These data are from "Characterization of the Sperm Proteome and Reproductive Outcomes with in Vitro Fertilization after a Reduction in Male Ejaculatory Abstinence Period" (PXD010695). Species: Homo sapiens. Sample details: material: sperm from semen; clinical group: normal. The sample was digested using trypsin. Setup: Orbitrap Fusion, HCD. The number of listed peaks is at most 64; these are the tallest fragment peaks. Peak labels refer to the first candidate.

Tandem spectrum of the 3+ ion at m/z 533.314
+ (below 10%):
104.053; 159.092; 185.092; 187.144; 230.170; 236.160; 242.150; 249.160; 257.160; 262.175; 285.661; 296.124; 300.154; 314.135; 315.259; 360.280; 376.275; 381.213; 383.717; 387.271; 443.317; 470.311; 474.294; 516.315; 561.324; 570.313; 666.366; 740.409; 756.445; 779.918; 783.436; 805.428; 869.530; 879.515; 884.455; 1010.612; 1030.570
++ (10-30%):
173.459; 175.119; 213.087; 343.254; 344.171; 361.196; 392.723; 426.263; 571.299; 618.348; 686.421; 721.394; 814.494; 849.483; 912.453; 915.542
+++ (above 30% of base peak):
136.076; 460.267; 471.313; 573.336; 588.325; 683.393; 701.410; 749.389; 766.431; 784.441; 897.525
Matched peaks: 159.092 imm. W, 175.119 y1, 185.092 internal PD-CO, 213.087 internal PD, 230.170 cleaved tag, 242.150 internal IQ, 296.124 internal PDT-H2O, 314.135 internal PDT, 315.259 a1, 343.254 b1, 344.171 y2-NH3, 361.196 y2, 443.317 a2, 460.267 y3, 471.313 b2, 570.313 y4-H2O, 571.299 y4-NH3, 588.325 y4, 666.366 b4-NH3, 683.393 b4, 701.410 y5, 756.445 a5, 766.431 b5-H2O, 784.441 b5, 814.494 y6, 869.530 a6, 879.515 b6-H2O, 897.525 b6, 915.542 y7, 1010.612 b7, 1030.570 y8
Peptide: (tmt)-IQPDTIIQVWR
ID confidence: confident, 99%
Modifications: a TMT 6/10/11-plex tag on the N-terminus
Calculated monoisotopic mass: 1596.9191 Da
Bond coverage: 10 of 10
Organism: Homo sapiens
Neutral mass: 1596.920 Da
Stretches of unproven order: none